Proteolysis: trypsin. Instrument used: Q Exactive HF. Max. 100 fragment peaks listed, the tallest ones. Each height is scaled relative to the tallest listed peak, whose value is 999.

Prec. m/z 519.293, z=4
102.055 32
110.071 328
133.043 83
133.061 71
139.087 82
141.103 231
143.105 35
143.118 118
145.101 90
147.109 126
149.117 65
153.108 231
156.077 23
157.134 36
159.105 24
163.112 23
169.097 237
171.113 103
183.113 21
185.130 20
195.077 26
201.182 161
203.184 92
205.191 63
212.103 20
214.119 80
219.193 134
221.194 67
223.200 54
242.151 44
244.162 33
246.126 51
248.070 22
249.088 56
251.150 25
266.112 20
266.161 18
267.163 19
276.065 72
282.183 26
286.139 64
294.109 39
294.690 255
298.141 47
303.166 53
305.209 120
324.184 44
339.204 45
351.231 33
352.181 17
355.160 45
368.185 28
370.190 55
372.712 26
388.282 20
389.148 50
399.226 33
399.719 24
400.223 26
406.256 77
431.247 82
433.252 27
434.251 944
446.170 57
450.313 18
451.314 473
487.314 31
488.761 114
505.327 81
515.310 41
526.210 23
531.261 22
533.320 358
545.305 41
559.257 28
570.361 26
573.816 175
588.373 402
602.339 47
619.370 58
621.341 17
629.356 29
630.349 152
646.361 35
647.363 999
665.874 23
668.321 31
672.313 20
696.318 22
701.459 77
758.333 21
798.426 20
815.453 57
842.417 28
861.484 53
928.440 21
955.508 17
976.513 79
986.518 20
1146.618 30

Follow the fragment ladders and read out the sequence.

Charge 4+ and m/z 519.293 put the neutral mass of the precursor at 2073.143 Da.

Stepping through the y ions from the C-terminus, beginning from water plus a proton (19.018):
y1 451.314: +432.296 = K(+304.21)
y2 588.373: +137.059 = H
y3 701.459: +113.086 = L/I
y4 861.484: +160.025 = C(+57.02)
y5 976.513: +115.029 = D
y7 1146.618: +170.105 = a gap (could be A + V, or G + L/I, in either order)
From the final y ion to the whole peptide (MH+): 927.53 = an open gap

With a proton (1.007) as the starting point, the b ladder from the N-terminus reads:
b1 434.251: +433.244 = E with the terminal +304.21
b2 533.320: +99.069 = V
b3 647.363: +114.043 = N
b5 815.453: +168.090 = a gap (could be A + P, in either order)

Between the cleavages of b 815.453 and y 1146.618, by the precursor mass: 113.09 = L/I

That gives (itraq8)-EVN<168.090>L<170.105>DC(cam)LHK(itraq8); these steps do not settle the rest. L = Leu or Ile.

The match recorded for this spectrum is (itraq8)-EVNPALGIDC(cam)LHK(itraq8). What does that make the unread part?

The gap of 168.090 is PA, calculated 168.090.
The gap of 170.105 is GI, calculated 170.106.
Its calculated mass is 2073.150 Da, and the precursor gives 2073.143.

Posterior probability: 99%
Peak labels: 451.31 y1 +K(itraq8) | 588.37 y2 +H | 294.69 y2^2+ | 701.46 y3 +L | 351.23 y3^2+ | 861.48 y4 +C(cam) | 431.25 y4^2+ | 976.51 y5 +D | 488.76 y5^2+ | 545.31 y6^2+ +I | 1146.62 y7 +G | 573.82 y7^2+ | 630.35 y8^2+ +L | 665.87 y9^2+ +A | 434.25 b1 +(itraq8)-E | 533.32 b2 +V | 647.36 b3 +N | 815.45 b5 +PA | 570.36 y2-18 | 621.34 y8-18^2+ | 515.31 b2-18 | 629.36 b3-18 | 798.43 b5-17 | 406.26 a1 | 505.33 a2 | 619.37 a3 | 143.12 internal-LG-28 | 169.10 internal-PA | 171.11 internal-LG | 212.10 internal-NP | 214.12 internal-VN | 242.15 internal-ALG | 248.07 internal-DC(cam)-28 | 251.15 internal-LH | 276.07 internal-DC(cam) | 286.14 internal-GID | 339.20 internal-PALG | 389.15 internal-IDC(cam) | 446.17 internal-GIDC(cam) | 102.06 imm(E) | 110.07 imm(H) | 133.04 imm(C(cam)) | 305.21 intact tag